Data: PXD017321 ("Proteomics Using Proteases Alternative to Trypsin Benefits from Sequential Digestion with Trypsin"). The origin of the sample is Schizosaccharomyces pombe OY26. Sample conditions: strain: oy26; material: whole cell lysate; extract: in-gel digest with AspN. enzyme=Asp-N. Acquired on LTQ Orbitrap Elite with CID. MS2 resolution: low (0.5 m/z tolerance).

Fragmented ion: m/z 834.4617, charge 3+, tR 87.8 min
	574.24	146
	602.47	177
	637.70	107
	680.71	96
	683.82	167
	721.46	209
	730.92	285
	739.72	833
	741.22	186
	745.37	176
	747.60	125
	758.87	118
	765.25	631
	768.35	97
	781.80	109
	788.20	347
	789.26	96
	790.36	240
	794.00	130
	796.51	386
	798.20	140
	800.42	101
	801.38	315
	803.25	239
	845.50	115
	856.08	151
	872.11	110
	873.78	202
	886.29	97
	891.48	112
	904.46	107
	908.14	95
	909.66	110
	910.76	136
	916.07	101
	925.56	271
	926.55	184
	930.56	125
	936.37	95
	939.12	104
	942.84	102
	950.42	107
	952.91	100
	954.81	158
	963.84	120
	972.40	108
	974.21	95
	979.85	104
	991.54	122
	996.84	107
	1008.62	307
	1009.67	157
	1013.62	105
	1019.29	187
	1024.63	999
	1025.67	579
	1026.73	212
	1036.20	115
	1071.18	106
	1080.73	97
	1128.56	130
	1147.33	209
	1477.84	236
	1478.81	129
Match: DLLVTRNLVPGESVYNEKRISV
Assignment confidence: 0.90
Error: -0.7 ppm
Intensity explained: 39%
Cleavages seen: 8 of 21
Organism: Schizosaccharomyces pombe
Annotated peaks: 602.47 [y5]; 739.72 [y13++]; 747.60 [b14++]; 796.51 [y21+++]; 845.50 [y7]; 886.29 [b16++]; 925.56 [b8]; 926.55 [b8 isotope]; 991.54 [y8-NH3]; 1008.62 [y8]; 1009.67 [y8 isotope]; 1024.63 [b9]; 1025.67 [b9 isotope]; 1080.73 [y19++]; 1477.84 [y13]; 1478.81 [y13 isotope]